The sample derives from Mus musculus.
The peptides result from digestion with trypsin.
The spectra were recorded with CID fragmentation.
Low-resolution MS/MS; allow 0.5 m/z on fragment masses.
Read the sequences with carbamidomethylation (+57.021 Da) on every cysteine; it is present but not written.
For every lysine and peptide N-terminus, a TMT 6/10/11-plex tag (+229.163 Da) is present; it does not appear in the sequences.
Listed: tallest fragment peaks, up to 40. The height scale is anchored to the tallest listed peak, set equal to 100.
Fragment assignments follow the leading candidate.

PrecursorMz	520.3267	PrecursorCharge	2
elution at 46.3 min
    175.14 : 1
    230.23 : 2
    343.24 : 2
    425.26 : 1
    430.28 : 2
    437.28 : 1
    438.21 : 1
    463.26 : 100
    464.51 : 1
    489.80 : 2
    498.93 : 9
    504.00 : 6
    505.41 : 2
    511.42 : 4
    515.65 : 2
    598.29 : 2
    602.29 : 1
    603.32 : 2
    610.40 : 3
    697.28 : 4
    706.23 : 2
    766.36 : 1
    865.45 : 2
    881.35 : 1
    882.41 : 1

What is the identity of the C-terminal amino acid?
R (arginine).

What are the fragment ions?
* 175.14 = y1
* 343.24 = b1
* 498.93 = a3
* 511.42 = parent-H2O^2+
* 598.29 = b4
* 610.40 = y6
* 697.28 = y7
* 865.45 = b7

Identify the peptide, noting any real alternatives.
LSPAPAVR, secure